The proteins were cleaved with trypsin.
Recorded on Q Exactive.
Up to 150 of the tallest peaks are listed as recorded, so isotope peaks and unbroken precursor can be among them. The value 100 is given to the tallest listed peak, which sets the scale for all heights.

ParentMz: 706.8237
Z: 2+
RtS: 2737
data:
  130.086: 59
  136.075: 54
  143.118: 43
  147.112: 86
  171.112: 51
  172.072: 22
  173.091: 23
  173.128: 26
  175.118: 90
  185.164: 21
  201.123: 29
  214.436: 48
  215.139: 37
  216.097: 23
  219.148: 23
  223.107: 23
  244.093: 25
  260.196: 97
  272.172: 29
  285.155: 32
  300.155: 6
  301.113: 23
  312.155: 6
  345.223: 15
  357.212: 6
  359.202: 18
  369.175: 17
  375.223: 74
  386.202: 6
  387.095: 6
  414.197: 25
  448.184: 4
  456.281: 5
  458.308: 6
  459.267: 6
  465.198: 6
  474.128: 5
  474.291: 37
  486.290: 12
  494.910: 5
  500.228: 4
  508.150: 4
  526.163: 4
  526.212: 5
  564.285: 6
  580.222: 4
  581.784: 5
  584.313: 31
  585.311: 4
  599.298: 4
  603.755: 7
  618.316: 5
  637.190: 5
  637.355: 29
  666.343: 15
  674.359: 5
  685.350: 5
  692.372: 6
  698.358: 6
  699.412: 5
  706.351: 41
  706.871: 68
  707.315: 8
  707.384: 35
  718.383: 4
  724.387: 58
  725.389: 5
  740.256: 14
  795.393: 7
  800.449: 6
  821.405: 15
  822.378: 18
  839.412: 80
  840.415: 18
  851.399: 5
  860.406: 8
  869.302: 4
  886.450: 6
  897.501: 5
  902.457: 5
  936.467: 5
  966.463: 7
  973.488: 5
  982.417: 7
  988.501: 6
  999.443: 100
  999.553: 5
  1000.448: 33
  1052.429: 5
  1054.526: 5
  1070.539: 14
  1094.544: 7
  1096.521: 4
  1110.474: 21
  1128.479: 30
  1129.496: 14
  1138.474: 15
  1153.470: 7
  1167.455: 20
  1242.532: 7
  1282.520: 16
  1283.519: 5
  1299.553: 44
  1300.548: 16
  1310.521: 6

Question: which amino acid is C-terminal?
Lysine [K].

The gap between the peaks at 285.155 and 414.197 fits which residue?
Difference 129.042, in line with glutamate (E) (residue mass 129.043).

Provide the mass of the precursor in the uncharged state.
1411.633 Da, found by subtracting 1.00728 from the m/z and multiplying the difference by 2.

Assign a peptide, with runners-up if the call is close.
- LGNEC[Carbamidomethyl]DSYVDLK (confidence 0.99)

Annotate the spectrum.
130.086 (y1-NH3); 136.075 (immonium Y); 143.118 (a2); 147.112 (y1); 171.112 (b2); 172.072 (internal GN); 216.097 (internal NE-CO); 244.093 (internal NE); 260.196 (y2); 285.155 (b3); 301.113 (internal GNE); 357.212 (y3-H2O); 375.223 (y3); 386.202 (a4); 414.197 (b4); 456.281 (y4-H2O); 465.198 (internal DSYV); 474.291 (y4); 500.228 (y8^2+); 526.163 (internal C[Carbamidomethyl]DSY); 637.355 (y5); 724.387 (y6); 725.389 (y6 isotope); 821.405 (y7-H2O); 839.412 (y7); 840.415 (y7 isotope); 982.417 (y8-NH3); 999.443 (y8); 1000.448 (y8 isotope); 1110.474 (y9-H2O); 1128.479 (y9); 1242.532 (y10); 1282.520 (y11-NH3); 1283.519 (y11-NH3 isotope); 1299.553 (y11); 1300.548 (y11 isotope)

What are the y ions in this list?
y1, y2, y3, y4, y5, y6, y7, y8, y9, y10 and y11.

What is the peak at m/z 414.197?
Ion: b4. m/z: 414.197. Corresponds to the first 4 residues (LGNE), charge 1+.

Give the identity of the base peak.
The peak at m/z 999.443 is y8: the last 8 residues (CDSYVDLK), charge 1+.

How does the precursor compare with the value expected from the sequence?
Compared with the calculated m/z (706.8217), the error amounts to +2.8 ppm.